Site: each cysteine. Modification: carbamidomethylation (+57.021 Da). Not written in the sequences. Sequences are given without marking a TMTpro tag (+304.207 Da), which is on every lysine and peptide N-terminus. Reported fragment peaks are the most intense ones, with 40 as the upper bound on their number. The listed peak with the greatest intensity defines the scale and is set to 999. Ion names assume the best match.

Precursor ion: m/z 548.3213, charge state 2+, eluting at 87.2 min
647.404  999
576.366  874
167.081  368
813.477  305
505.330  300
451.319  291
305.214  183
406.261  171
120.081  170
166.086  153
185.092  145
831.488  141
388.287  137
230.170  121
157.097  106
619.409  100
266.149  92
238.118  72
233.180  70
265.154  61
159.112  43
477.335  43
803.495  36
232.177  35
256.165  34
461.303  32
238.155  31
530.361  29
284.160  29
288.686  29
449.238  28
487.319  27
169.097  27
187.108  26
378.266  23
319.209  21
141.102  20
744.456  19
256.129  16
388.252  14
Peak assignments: 166.086 y1; 265.154 y2; 449.238 y4; 406.261 b1; 505.330 b2; 576.366 b3; 647.404 b4; 744.456 b5; 831.488 b6; 487.319 b2-H2O; 813.477 b6-H2O; 378.266 a1; 477.335 a2; 619.409 a4; 803.495 a6; 141.102 internal AP-CO; 157.097 internal PS-CO; 159.112 internal SV-CO; 167.081 internal PS-H2O; 169.097 internal AP; 185.092 internal PS; 187.108 internal SV; 238.118 internal APS-H2O; 256.129 internal APS; 266.149 internal PSV-H2O; 284.160 internal PSV; 120.081 immonium F; 305.214 intact tag
ID: TVAAPSVF
Match probability: 99%
Alternatives: nothing close
Modified residues: only the fixed ones; Chemical formula: C45[13C]7H83N9[15N]2O14; Monoisotopic mass: 1094.6297 Da; Intensity explained: 84%; Cleavages seen: 7 of 7; Precursor neutral mass: 1094.628 Da; Termini: one end was not made by the enzyme

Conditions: Biological source: Homo sapiens. The protease used was trypsin. Instrument: Orbitrap Exploris 480; fragmentation: HCD.